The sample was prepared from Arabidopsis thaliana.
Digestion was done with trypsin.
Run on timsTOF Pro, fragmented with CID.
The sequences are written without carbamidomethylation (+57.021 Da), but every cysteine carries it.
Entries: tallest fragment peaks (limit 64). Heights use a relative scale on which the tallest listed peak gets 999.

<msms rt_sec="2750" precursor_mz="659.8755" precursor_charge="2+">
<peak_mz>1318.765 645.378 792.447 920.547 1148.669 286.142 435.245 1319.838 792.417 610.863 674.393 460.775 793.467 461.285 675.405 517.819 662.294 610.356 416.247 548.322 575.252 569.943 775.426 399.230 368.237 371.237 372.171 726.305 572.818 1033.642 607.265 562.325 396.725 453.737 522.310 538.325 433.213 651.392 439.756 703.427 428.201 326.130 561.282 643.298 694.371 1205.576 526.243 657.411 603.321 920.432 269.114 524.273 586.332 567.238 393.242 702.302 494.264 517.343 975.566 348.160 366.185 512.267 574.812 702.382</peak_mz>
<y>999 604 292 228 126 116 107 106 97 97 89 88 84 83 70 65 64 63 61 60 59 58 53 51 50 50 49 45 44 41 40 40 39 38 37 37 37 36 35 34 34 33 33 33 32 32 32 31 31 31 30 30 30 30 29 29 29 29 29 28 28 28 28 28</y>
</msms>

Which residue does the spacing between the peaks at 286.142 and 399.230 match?
A residue mass of 113.084, that of leucine or isoleucine (L/I), matches the observed gap of 113.088.

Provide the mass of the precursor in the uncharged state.
Result 1317.736 Da; calc: (m/z − 1.00728) × 2.

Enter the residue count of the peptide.
Residues: 11.

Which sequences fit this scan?
VADIKFPLPYR - near certain, 99%

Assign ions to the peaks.
435.245 y3; 548.322 y4; 645.378 y5; 792.447 y6; 396.725 y6²⁺; 920.547 y7; 460.775 y7²⁺; 1033.642 y8; 1148.669 y9; 610.356 y10²⁺; 286.142 b3; 399.230 b4; 674.393 b6; 572.818 b10²⁺; 775.426 y6-NH3; 1318.765 precursor

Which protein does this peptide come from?
Probable pectin methylesterase CGR2 (CGR2, Q9M2Y6), residues 142 to 152; number of other genes with the same peptide: 4.

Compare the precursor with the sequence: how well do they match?
theoretical_mz=659.8795; error=-6.1 ppm.

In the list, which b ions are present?
b3, b4, b6 and b10.